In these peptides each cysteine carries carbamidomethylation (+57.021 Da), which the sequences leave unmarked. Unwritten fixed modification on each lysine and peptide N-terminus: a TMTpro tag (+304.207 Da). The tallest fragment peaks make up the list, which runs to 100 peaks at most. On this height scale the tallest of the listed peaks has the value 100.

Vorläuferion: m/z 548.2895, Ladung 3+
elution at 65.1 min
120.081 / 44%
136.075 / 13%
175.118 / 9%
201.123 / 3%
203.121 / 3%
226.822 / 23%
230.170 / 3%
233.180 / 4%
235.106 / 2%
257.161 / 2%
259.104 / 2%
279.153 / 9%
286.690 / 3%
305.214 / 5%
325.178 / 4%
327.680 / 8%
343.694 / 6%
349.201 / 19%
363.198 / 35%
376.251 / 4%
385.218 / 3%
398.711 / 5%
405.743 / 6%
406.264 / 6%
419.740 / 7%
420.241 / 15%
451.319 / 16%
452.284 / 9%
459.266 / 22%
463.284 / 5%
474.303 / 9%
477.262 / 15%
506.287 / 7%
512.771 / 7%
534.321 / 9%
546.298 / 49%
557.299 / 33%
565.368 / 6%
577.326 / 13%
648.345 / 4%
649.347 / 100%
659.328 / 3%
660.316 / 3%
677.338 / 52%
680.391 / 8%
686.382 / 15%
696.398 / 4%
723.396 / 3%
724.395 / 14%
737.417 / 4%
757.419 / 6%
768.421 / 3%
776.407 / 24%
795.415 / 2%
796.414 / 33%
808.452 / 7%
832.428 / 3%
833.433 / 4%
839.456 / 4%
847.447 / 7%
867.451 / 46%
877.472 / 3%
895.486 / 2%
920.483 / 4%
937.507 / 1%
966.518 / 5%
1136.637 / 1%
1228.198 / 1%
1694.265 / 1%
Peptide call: TGADFAVMSGGGIR (0.99)
Mods: only the fixed ones | Molecular formula: C64[13C]7H116N18[15N]2O22S | Theoretical neutral mass: 1641.8469 Da | Precursor error: -0.2 ppm | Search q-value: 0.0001
Ions assigned: F immonium 120.081, y1 175.118, int(SGGG) 259.104, intact tag 305.214, y4-NH3 385.218, b1 406.264, y5 459.266, b2 463.284, b3 534.321, y6 546.298, b4 649.347, y7-H2O 659.328, y7-NH3 660.316, y7 677.338, a5 768.421, y8 776.407, b5 796.414, a6 839.456, y9 847.447, b6 867.451, b7 966.518

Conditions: The proteins had been digested by trypsin. Source instrument: Orbitrap Fusion Lumos.